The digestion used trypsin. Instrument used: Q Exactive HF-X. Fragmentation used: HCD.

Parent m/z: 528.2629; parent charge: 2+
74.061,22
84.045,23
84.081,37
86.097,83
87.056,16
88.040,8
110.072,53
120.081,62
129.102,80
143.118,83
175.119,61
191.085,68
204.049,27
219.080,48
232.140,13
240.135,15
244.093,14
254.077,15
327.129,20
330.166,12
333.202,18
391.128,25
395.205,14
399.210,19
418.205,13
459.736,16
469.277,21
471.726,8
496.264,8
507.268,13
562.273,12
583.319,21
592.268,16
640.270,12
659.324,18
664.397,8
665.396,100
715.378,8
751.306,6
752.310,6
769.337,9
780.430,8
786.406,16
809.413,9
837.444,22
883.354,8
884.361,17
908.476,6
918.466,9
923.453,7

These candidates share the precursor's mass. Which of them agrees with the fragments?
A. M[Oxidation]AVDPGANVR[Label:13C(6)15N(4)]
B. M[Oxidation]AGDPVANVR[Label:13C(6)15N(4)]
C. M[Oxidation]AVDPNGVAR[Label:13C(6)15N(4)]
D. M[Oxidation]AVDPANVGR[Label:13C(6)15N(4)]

B (M[Oxidation]AGDPVANVR[Label:13C(6)15N(4)]). The b and y ion matches total 4 for A, 8 for B, 3 for C and 3 for D.

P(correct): 0.99
Marked peaks: 87.056 = N immonium | 88.040 = D immonium | 191.085 = a2 | 219.080 = b2 | 244.093 = internal AGD | 327.129 = b4-CH4SO | 333.202 = y6(2+) | 391.128 = b4 | 469.277 = y4 | 496.264 = p-CH4SO(2+) | 640.270 = b7-H2O | 665.396 = y6 | 780.430 = y7 | 837.444 = y8 | 908.476 = y9